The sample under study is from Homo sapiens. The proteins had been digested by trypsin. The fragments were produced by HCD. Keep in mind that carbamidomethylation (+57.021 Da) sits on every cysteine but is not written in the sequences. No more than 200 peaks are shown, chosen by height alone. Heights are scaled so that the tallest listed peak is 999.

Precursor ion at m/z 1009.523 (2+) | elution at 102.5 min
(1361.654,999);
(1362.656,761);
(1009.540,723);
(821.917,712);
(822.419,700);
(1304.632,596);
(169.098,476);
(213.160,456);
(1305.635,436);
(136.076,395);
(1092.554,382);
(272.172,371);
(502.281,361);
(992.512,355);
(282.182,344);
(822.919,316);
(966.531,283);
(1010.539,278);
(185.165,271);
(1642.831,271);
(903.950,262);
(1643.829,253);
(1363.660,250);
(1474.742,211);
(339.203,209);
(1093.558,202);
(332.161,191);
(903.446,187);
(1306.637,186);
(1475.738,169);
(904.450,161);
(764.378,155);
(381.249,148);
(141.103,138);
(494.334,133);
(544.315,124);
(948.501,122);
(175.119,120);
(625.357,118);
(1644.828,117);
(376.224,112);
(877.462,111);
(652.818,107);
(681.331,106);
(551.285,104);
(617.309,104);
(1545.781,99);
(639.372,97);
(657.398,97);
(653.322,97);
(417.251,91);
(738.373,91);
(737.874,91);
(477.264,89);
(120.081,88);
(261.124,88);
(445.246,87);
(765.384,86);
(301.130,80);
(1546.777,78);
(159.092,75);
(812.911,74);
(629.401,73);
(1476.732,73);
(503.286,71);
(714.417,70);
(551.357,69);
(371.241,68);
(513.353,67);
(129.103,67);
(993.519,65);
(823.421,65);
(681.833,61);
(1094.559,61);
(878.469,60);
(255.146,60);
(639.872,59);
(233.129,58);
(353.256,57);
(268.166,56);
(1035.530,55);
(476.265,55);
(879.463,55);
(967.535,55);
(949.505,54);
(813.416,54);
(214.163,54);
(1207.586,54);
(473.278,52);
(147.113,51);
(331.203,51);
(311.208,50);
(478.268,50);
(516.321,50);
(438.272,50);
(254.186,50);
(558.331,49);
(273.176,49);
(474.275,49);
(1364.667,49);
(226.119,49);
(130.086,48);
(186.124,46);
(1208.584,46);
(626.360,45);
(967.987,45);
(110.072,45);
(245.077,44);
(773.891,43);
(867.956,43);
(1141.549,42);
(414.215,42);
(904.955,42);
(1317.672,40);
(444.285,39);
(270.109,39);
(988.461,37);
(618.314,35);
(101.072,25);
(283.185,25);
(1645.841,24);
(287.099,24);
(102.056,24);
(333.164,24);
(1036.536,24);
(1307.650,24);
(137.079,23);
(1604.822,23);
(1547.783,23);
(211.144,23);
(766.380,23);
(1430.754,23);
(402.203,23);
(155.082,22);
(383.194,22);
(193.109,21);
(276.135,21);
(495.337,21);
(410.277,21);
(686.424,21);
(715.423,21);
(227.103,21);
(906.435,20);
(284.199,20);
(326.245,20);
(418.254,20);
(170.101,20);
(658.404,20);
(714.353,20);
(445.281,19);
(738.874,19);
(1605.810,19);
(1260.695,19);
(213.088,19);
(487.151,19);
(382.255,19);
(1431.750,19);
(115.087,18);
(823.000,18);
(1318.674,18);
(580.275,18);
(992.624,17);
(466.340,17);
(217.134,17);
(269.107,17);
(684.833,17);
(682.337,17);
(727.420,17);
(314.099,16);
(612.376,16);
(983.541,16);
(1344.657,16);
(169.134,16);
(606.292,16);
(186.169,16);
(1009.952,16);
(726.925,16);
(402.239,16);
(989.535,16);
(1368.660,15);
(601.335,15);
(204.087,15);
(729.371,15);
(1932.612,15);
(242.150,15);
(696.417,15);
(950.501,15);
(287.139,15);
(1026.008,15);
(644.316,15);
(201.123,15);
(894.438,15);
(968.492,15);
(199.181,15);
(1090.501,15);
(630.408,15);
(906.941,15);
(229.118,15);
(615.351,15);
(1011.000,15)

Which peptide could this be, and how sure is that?
VLYPALGPDGSALFDMVPR (secure)

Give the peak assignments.
y13 1361.654
y13+i 1362.656
y16²⁺ 821.917
y16²⁺+i 822.419
y12 1304.632
int(PA) 169.098
b2 213.160
y12+i 1305.635
imm Y 136.076
y10 1092.554
y2 272.172
y4 502.281
int(PAL) 282.182
y16²⁺+2i 822.919
a2 185.165
y16 1642.831
y17²⁺+i 903.950
y16+i 1643.829
y13+2i 1363.660
y14 1474.742
int(PALG) 339.203
y10+i 1093.558
int(YPA) 332.161
y17²⁺ 903.446
y12+2i 1306.637
y14+i 1475.738
y17²⁺+2i 904.450
y6 764.378
int(PA-CO) 141.103
b5 544.315
y8 948.501
y1 175.119
y16+2i 1644.828
b3 376.224
y7 877.462
y12²⁺ 652.818
y13²⁺ 681.331
int(PALGPD) 551.285
y5 617.309
y15 1545.781
b6 657.398
y12²⁺+i 653.322
y14²⁺+i 738.373
y14²⁺ 737.874
imm F 120.081
int(YP) 261.124
int(LYPA) 445.246
y6+i 765.384
y15+i 1546.777
y16-H2O²⁺ 812.911
a6 629.401
y14+2i 1476.732
y4+i 503.286
b7 714.417
y3 371.241
y16²⁺+3i 823.421
y13²⁺+i 681.833
y10+2i 1094.559
y7+i 878.469
y2-NH3 255.146
int(YP-CO) 233.129
int(LGP) 268.166
y9 1035.530
y8+i 949.505
y16-H2O²⁺+i 813.416
b2+i 214.163
y11 1207.586
b4 473.278
a5 516.321
y2+i 273.176
y13+3i 1364.667
y11+i 1208.584
y17²⁺+3i 904.955
int(GPD) 270.109
y5+i 618.314
int(PAL)+i 283.185
y16+3i 1645.841
int(YPA)+i 333.164
y9+i 1036.536
y12+3i 1307.650
imm Y+i 137.079
y15+2i 1547.783
y6+2i 766.380
int(GP) 155.082
int(LGPD) 383.194
a7 686.424
b7+i 715.423
int(PA)+i 170.101
b6+i 658.404
a4 445.281
y14²⁺+2i 738.874
int(PD) 213.088
y13²⁺+2i 682.337
a2+i 186.169
int(ALG) 242.150
y8+2i 950.501
y17-H2O²⁺ 894.438
a6+i 630.408